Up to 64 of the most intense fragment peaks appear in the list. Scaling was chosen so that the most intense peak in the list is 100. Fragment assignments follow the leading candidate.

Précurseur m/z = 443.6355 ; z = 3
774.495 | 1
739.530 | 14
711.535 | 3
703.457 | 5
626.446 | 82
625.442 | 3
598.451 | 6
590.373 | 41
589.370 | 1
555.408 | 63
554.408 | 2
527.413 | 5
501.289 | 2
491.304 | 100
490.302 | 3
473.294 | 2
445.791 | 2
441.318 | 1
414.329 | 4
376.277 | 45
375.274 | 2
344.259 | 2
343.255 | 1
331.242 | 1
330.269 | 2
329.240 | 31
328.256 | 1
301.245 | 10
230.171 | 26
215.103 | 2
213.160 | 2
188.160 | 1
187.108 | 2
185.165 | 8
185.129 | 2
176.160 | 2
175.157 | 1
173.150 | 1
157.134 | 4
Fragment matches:
y1 376.277
y2 491.304
y3 590.373
y4 703.457
y5 774.495
b1 329.240
b3 555.408
b4 626.446
b5 739.530
y2-H2O 473.294
a1 301.245
a2 414.329
a3 527.413
a4 598.451
a5 711.535
LA-CO internal 157.134
LA internal 185.129
LV-CO internal 185.165
VD-CO internal 187.108
LV internal 213.160
VD internal 215.103
whole tag 230.171
Shortlist:
#1 (tmt)-VLLALVDK(tmt) (0.99)
Chemical formula: C57[13C]8H115N11[15N]2O15
Calculated monoisotopic mass: 1327.8845 Da
Matched intensity: 94%
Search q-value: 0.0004
Residues whose order the peaks leave open: none

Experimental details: The sample derives from Synechococcus elongatus PCC 7942 = FACHB-805. The sample: strain: PCC 7942; time: dusk; extract: insoluble pellet fraction. Proteins were cut into peptides with trypsin. Recorded with HCD fragmentation (instrument: Orbitrap Fusion Lumos).